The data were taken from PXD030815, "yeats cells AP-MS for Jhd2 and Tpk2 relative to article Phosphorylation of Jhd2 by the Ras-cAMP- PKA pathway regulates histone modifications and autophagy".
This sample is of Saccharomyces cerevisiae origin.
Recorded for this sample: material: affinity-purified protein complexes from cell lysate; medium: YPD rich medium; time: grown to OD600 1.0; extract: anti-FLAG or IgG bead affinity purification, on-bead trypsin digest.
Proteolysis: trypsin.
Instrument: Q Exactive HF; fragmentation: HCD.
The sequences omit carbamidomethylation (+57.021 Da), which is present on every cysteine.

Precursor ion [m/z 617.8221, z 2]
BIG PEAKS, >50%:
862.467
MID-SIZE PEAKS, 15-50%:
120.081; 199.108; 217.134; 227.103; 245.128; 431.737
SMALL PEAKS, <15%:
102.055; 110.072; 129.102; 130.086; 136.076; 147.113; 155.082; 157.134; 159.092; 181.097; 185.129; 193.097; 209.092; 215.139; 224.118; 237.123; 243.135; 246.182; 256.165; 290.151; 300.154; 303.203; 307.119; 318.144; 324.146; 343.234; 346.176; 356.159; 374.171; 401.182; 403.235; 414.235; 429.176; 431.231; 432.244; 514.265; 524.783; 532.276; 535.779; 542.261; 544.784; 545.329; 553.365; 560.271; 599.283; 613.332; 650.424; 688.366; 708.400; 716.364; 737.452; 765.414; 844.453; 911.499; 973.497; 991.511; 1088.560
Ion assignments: {"147.113": "y1", "246.182": "y2", "343.234": "y3", "911.499": "y8", "524.783": "y9^2", "324.146": "b2", "129.102": "y1-H2O", "130.086": "y1-NH3", "110.072": "H immonium", "159.092": "W immonium"}
Leading candidate: WHGDWPLPVK
Conf.: very likely
Mods: none; Chemical formula: C61H83N15O13; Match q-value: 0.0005; Order not fixed by the main ion series: G3-L7